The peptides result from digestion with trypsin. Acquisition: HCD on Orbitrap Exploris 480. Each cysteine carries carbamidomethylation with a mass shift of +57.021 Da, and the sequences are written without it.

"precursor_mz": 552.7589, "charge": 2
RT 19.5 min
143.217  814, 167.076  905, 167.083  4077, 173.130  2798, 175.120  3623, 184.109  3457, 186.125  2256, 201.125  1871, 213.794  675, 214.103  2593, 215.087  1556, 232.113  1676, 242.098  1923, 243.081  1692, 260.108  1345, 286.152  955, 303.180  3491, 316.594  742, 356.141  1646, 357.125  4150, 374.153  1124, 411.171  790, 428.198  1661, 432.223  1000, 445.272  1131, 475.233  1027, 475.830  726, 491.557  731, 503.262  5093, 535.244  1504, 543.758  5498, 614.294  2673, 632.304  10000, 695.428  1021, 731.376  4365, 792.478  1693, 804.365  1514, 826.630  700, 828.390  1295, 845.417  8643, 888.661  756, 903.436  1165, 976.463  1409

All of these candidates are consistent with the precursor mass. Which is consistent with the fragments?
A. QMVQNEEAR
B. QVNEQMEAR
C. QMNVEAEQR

C fits best.

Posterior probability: 0.99
Ions assigned: y1 175.120, a2 232.113, b2-H2O 242.098, b2-NH3 243.081, b2 260.108, y2-NH3 286.152, y2 303.180, b3-H2O 356.141, b3-NH3 357.125, b3 374.153, y3 432.223, y4 503.262, precursor-H2O++ 543.758, y5-H2O 614.294, y5 632.304, y6 731.376, y7-NH3 828.390, y7 845.417, y8 976.463